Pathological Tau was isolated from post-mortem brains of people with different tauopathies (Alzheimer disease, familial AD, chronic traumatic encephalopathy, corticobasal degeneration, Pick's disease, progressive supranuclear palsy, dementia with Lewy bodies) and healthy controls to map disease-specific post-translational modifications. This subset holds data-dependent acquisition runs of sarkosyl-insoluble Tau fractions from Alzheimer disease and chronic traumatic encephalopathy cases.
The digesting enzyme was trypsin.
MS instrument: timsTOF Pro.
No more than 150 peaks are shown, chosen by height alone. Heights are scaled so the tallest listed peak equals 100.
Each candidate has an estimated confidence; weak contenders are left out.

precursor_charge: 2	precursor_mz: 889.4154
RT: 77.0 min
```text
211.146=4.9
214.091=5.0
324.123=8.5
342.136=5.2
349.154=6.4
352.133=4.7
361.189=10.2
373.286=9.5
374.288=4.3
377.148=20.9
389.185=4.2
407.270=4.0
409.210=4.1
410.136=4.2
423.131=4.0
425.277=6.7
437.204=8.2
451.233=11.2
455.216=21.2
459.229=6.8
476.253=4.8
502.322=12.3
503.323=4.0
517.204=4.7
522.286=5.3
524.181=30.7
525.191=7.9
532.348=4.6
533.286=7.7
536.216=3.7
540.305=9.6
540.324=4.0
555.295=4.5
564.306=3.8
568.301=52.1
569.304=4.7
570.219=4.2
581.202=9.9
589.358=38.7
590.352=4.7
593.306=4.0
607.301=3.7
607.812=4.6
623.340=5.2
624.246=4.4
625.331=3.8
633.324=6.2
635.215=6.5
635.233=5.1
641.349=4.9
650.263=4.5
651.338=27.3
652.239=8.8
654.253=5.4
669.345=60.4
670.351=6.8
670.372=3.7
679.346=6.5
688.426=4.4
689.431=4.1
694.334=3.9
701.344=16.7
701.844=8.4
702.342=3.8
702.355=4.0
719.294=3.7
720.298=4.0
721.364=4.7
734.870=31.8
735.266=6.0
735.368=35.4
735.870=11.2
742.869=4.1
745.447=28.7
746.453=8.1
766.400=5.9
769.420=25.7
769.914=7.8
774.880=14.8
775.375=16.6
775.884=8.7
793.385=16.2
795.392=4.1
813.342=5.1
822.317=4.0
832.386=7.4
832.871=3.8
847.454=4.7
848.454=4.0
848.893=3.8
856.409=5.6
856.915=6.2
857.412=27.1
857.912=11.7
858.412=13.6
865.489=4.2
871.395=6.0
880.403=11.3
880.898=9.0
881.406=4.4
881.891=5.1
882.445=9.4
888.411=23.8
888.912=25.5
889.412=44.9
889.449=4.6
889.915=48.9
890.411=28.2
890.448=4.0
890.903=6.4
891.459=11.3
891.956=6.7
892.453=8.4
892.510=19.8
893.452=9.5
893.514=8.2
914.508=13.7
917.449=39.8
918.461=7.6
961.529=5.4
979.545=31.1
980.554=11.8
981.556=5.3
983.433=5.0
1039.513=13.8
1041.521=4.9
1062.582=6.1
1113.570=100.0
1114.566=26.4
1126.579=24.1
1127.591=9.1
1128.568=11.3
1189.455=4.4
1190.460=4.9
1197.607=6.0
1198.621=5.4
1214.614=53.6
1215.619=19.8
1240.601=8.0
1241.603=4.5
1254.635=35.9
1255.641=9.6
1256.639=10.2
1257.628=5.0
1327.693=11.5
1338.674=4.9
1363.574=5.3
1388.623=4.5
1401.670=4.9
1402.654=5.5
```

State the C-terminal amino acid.
K = lysine.

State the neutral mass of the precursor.
It is 1776.816 Da, since (m/z − 1.00728) × 2 gives that value.

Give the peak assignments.
373.286 = y3, 502.322 = y4, 589.358 = y5, 688.426 = y6, 745.447 = y7, 892.510 = y8, 979.545 = y9, 1126.579 = y10, 1197.607 = y11, 1254.635 = y12, 1401.670 = y13, 701.344 = y13++, 774.880 = y14++, 832.386 = y15++, 377.148 = b3, 524.181 = b4, 581.202 = b5, 652.239 = b6, 1189.455 = b11, 961.529 = y9-H2O, 1062.582 = y10-CH4SO, 669.345 = y13-CH4SO++, 517.204 = b5-CH4SO, 635.215 = b6-NH3, 349.154 = a3, 624.246 = a6, 857.412 = p-CH4SO++, 880.403 = p-H2O++, 889.412 = p++, 352.133 = int(FM(ox)G), 410.136 = int(DFM(ox)), 374.288 = y3 iso1, 503.323 = y4 iso1, 701.844 = y13++ iso1, 702.342 = y13++ iso2, 746.453 = y7 iso1, 775.375 = y14++ iso1, 857.912 = p-CH4SO++ iso1, 858.412 = p-CH4SO++ iso2, 880.898 = p-H2O++ iso1, 881.406 = p-H2O++ iso2, 889.915 = p++ iso1, 890.411 = p++ iso2, 893.514 = y8 iso1, 980.554 = y9 iso1, 981.556 = y9 iso2, 1127.591 = y10 iso1, 1190.460 = b11 iso1, 1198.621 = y11 iso1, 1255.641 = y12 iso1, 1256.639 = y12 iso2

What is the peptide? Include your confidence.
NDFM(ox)GAM(ox)SFGVSELLK
ID confidence: 99%
Next best: none found